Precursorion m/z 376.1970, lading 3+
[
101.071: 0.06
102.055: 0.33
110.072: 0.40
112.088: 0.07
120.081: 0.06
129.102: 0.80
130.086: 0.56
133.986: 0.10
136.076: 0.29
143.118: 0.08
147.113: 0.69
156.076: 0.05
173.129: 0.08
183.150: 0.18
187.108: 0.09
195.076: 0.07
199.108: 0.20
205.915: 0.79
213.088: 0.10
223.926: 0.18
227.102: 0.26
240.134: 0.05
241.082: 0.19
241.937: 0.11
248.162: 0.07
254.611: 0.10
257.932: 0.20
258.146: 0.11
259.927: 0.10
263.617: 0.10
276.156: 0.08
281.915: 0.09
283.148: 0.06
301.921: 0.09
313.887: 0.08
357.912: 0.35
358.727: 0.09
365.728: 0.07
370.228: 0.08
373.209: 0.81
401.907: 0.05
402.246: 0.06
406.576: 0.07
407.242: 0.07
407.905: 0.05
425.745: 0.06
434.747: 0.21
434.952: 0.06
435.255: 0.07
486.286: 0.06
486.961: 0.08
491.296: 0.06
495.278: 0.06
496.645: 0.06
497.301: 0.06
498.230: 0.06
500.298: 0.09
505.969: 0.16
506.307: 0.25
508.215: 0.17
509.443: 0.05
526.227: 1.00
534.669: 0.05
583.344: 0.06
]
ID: EEERPLPEK
P(correct): 99%
Also possible: none found
Theoretical neutral mass: 1125.5666 Da; Backbone bonds with an ion: 7 of 8; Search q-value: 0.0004; Taxon: Mus musculus; Precursor neutral mass: 1125.569 Da; Residues the ladder does not order: none
Matched peaks:
mz,ion
147.113,y1
276.156,y2
373.209,y3
187.108,y3(2+)
486.286,y4
583.344,y5
370.228,y6(2+)
434.747,y7(2+)
129.102,y1-H2O
130.086,y1-NH3
258.146,y2-H2O
425.745,y7-H2O(2+)
241.082,b2-H2O
526.227,b4-H2O
263.617,b4-H2O(2+)
102.055,a1
112.088,imm R-NH3

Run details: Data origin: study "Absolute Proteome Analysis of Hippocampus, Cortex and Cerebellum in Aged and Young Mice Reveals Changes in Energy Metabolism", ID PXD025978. The sample material stems from Mus musculus. Conditions of this sample: strain: C57BL/10J; extract: SDS lysate, MED FASP LysC and trypsin digest. Peptides were produced with trypsin as the protease. Instrument: Q Exactive HF; fragmentation: HCD.